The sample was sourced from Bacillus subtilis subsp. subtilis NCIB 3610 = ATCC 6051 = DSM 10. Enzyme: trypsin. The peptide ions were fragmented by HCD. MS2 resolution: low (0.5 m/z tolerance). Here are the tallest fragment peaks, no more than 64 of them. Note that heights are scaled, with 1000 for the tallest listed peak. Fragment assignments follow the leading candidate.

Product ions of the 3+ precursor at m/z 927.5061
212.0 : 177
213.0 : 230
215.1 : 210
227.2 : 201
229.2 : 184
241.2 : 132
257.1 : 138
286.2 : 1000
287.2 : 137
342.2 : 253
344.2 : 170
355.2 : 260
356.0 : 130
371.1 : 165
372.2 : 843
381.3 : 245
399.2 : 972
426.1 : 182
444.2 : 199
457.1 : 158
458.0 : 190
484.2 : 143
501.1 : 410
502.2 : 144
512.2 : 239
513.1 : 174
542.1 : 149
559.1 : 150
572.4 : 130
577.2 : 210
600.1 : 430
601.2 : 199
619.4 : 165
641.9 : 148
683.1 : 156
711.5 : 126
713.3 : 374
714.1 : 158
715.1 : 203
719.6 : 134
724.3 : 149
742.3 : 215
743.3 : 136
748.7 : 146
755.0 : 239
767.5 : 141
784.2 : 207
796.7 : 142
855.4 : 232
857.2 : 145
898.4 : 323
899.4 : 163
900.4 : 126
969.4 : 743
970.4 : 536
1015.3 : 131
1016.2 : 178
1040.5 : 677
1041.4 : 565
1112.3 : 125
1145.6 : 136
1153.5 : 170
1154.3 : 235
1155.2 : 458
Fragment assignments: nothing assigned
ID: unidentified